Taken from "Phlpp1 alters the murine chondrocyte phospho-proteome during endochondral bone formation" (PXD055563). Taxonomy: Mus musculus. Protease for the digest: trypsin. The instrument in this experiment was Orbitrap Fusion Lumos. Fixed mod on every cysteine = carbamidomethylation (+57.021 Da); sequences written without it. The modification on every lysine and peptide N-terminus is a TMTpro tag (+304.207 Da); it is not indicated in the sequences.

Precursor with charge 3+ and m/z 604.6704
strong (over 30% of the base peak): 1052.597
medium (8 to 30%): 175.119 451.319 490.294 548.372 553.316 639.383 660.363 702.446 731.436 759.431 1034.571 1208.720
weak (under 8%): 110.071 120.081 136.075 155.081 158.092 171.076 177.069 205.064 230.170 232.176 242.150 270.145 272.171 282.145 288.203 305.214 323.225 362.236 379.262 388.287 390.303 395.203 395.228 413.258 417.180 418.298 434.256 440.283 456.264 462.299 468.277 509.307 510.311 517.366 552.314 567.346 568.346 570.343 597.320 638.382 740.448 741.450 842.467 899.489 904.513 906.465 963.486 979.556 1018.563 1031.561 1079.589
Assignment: GQP(+15.99)GVM(+15.99)GFPGPK
Probability correct: 0.75
Measured neutral mass: 1810.989 Da
What each peak is:
mz,ion
451.319,y1
548.372,y2
702.446,y4
362.236,b1
490.294,b2
660.363,b4
759.431,b5
906.465,b6
963.486,b7
842.467,b6-CH4SO
899.489,b7-CH4SO
462.299,a2
731.436,a5
270.145,internal P(+15.99)GV
417.180,internal P(+15.99)GVM(+15.99)
120.081,immonium F
305.214,whole tag